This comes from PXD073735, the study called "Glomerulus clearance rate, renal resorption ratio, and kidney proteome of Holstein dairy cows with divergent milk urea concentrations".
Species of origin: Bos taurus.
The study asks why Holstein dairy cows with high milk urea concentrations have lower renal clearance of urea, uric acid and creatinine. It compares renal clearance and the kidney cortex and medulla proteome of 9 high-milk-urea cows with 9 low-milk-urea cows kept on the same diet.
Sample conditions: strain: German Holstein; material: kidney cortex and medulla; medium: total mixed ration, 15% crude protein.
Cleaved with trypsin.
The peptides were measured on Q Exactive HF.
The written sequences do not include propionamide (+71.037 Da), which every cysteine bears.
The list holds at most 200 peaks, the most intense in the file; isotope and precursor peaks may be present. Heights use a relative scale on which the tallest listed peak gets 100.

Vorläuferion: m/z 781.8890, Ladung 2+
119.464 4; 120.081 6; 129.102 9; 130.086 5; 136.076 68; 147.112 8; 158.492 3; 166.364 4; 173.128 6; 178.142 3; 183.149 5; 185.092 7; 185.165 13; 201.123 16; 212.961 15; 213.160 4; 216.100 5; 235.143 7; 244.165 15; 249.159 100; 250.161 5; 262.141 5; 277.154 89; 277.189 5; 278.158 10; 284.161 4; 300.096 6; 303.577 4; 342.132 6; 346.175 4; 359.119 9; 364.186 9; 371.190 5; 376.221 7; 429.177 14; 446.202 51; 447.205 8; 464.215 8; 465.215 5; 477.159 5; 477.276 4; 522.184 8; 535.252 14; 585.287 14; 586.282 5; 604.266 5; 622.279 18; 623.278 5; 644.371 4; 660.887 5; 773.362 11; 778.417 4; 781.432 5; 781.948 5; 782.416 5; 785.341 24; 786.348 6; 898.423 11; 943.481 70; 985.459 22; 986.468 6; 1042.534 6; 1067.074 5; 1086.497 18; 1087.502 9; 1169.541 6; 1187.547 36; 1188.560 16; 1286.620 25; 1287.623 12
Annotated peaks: y1 +K (147.11) | y2 +D (262.14) | y3 +W(+15.99) (464.22) | y4 +A (535.25) | y5 +S (622.28) | y6 +Y (785.34) | y7 +L (898.42) | y8 +S (985.46) | y9 +T (1086.50) | y10 +T (1187.55) | y11 +V (1286.62) | b2 +LY (277.15) | b3 +V (376.22) | b4 +T (477.28) | b7 +TSL (778.42) | y1-H2O (129.10) | y1-NH3 (130.09) | y3-H2O (446.20) | y5-H2O (604.27) | y10-H2O (1169.54) | a2 (249.16) | precursor-NH3(2+) (773.36) | int VT-CO (173.13) | int VT (201.12) | int YVT-H2O (346.18) | int YVT (364.19) | immonium Y (136.08) | a2 M+1 (250.16) | b2 M+1 (278.16) | y3-H2O M+1 (447.21) | y3 M+1 (465.22) | y5 M+1 (623.28) | y6 M+1 (786.35) | y8 M+1 (986.47) | y9 M+1 (1087.50) | y10 M+1 (1188.56) | y11 M+1 (1287.62)
Assignment: LYVTTSLYSAW(+15.99)DK
Est. probability: 90%
Other contenders: none
Mods: oxidation on W11
Molecular formula: C73H107N15O23
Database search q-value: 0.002
Protein's organism: Bos taurus